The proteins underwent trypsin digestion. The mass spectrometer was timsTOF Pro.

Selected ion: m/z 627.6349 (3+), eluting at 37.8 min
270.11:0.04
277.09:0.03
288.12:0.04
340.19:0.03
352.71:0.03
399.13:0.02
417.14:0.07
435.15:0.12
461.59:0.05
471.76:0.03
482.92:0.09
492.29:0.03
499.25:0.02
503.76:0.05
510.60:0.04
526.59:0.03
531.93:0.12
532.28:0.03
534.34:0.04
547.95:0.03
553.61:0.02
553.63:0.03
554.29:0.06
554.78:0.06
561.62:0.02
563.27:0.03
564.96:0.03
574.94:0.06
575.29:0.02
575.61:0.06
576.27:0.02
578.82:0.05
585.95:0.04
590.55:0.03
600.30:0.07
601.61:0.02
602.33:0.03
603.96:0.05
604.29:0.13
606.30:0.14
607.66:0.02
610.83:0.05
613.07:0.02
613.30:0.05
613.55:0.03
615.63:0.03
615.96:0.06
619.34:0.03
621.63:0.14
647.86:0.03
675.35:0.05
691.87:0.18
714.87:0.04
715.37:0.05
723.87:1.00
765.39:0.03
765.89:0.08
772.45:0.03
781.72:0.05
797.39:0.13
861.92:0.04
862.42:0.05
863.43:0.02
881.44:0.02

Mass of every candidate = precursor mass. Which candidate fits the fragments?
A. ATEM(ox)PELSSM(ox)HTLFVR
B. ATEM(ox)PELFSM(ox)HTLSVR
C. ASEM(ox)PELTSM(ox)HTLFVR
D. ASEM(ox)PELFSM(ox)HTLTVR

C fits best. Number of matched b and y ions: 3 for A, 0 for B, 11 for C and 8 for D.

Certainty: firm
Peak labels: y12^2+ 723.87, y12-CH4SO^2+ 691.87, precursor-CH4SO^3+ 606.30, precursor-H2O^3+ 621.63, y13^2+ 797.39, b4 435.15, y13^3+ 531.93, b4-H2O 417.14, y14^3+ 574.94, y9^2+ 554.29, y10^2+ 610.83, y11^2+ 675.35, y14^2+ isotope 862.42, y10-CH4SO^2+ 578.82, y15^3+ 603.96, y8^2+ 503.76, y12-NH3^2+ 715.37, y12-H2O^2+ 714.87, y14^2+ 861.92, b3 288.12, y4 534.34, b3-H2O 270.11, y13-CH4SO^2+ 765.39, y8-CH4SO^2+ 471.76, int. EM(ox) 277.09, y6 772.45